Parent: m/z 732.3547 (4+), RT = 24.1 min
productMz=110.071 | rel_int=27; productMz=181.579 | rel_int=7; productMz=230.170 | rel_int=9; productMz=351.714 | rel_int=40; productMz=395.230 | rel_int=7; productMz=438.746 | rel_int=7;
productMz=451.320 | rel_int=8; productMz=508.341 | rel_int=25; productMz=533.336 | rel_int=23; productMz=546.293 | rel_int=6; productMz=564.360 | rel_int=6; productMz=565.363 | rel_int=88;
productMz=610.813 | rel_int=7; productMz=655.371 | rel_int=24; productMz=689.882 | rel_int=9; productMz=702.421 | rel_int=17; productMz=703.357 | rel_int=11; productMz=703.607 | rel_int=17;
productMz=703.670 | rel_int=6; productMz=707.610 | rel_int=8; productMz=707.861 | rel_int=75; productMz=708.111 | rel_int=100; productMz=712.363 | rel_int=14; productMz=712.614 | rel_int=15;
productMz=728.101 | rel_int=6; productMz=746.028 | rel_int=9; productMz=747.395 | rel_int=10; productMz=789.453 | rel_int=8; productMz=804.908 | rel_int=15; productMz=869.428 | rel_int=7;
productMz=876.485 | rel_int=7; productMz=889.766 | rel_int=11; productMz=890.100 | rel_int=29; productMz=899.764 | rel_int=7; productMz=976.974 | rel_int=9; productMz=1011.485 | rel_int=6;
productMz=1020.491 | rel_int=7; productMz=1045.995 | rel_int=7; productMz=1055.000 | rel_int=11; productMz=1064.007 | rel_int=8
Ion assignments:
451.320 → y1
508.341 → y2
565.363 → y3
702.421 → y4
351.714 → y4^2
789.453 → y5
395.230 → y5^2
876.485 → y6
438.746 → y6^2
546.293 → y8^2
610.813 → y9^2
533.336 → b4^2
655.371 → b6^2
689.882 → b7-H3PO4^2
747.395 → b8-H3PO4^2
804.908 → b9-H3PO4^2
869.428 → b10-H3PO4^2
976.974 → b12-H3PO4^2
1020.491 → b13-H3PO4^2
1064.007 → b14-H3PO4^2
707.861 → prec-H3PO4^4
728.101 → prec-NH3^4
110.071 → imm(H)
708.111 → prec-H3PO4^4 iso1
Shortlist: {"(+304.21)-GRK(+304.21)DEDS(+79.97)DDESQSSHGGK(+304.21)": "very high, 99%"}
Mods: a TMTpro tag on the N-terminus, a TMTpro tag on K3, phosphorylation on S7 and a TMTpro tag on K18; Calculated monoisotopic mass: 2925.3923 Da; Precursor mass error: -0.9 ppm; Intensity explained: 76%; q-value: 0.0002; Protein: E3 UFM1-protein ligase 1 (Ufl1, Q8CCJ3); Location: 452-469; Protein's organism: Mus musculus; Order taken from the database: G1-D4, E5-D6, S7-D9, S11-Q12

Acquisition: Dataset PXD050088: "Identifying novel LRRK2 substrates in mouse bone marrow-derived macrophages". The sample was sourced from Mus musculus. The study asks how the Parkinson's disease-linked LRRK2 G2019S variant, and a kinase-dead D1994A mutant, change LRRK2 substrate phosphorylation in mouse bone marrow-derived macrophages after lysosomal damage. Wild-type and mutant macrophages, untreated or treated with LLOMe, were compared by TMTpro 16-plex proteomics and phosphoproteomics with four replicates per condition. Conditions of this sample: material: bone marrow-derived macrophages. For digestion, trypsin was used. The mass spectrometer used was Orbitrap Eclipse, with HCD as the fragmentation method.